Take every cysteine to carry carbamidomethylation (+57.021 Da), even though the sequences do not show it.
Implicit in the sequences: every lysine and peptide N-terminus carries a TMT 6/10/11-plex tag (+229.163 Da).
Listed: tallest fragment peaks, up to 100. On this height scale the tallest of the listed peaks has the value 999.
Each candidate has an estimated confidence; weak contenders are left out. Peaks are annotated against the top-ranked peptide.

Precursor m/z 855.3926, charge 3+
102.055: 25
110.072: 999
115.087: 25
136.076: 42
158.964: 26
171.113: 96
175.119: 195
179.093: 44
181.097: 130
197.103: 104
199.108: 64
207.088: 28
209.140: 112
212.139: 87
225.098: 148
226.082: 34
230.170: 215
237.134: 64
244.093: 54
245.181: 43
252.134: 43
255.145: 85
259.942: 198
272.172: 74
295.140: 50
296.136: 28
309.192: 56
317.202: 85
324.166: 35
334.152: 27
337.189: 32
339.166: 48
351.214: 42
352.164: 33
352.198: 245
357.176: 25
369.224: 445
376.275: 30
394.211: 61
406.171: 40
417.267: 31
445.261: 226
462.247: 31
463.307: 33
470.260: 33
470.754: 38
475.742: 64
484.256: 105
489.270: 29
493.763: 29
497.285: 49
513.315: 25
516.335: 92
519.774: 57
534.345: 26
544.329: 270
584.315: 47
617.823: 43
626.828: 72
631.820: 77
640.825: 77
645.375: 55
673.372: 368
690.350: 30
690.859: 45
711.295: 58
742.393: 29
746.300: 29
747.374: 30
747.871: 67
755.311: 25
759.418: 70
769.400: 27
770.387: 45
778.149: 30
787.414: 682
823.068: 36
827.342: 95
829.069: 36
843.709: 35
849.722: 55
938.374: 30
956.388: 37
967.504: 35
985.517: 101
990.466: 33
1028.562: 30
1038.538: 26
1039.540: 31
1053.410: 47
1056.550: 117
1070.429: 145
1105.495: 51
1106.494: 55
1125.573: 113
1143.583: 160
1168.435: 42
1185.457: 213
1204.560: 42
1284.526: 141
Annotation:
y1+ +R: 175.119
y2+ +P: 272.172
y3+ +P: 369.224
y4+ +Q: 497.285
y5+ +S: 584.315
y6+ +Y[+79.9663]: 827.342
y7+ +E: 956.388
y8+ +N: 1070.429
y9+ +D: 1185.457
y10+ +V: 1284.526
y11++ +H: 711.295
b1+ +S: 317.202
b2+ +Q: 445.261
b3+ +V: 544.329
b4+ +E: 673.372
b5+ +N: 787.414
b7+ +PT: 985.517
b8+ +A: 1056.550
b9+ +S: 1143.583
b10++ +H: 640.825
b12++ +VD: 747.871
y2-NH3+: 255.145
y3-H2O+: 351.214
y3-NH3+: 352.198
y7-H2O+: 938.374
y8-NH3+: 1053.410
y9-NH3+: 1168.435
y12-NH3++: 746.300
b5-H2O+: 769.400
b5-NH3+: 770.387
b7-H2O+: 967.504
b8-H2O+: 1038.538
b9-H2O+: 1125.573
b10-H2O++: 631.820
a2+: 417.267
a3+: 516.335
a4+: 645.375
a5+: 759.418
a8+: 1028.562
precursor-NH3+++: 849.722
int. PT-CO: 171.113
int. PT-H2O: 181.097
int. SH-CO: 197.103
int. PT: 199.108
int. SH-H2O: 207.088
int. HV-CO: 209.140
int. SH: 225.098
int. EN-H2O: 226.082
int. HV: 237.134
int. EN: 244.093
int. ASH: 296.136
int. SHV: 324.166
int. QVE-H2O: 339.166
int. HVD: 352.164
int. QVE: 357.176
immonium E: 102.055
immonium H: 110.072
immonium Y: 136.076
cleaved tag: 230.170
b8-H2O+ iso1: 1039.540
First choice: SQVENPTASHVDNEY[+79.9663]SQPPR
ID confidence: near certain
Runners-up: nothing close
Precursor mass error: +0.6 ppm; Intensity explained: 80%; Backbone bonds with an ion: 18 of 19; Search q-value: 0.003; From protein: T-cell surface glycoprotein CD5 (Cd5, P13379); Organism: Mus musculus

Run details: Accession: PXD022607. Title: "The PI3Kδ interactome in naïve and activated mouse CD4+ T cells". The analysed material came from Mus musculus. Experimental condition: material: CD4+ T cell blasts; extract: streptavidin affinity purification; mixed: p110δ-AviTag vs control pull-down, unstimulated vs TCR-stimulated. The digest was prepared with trypsin. Precursors were fragmented using HCD; instrument: Q Exactive Plus.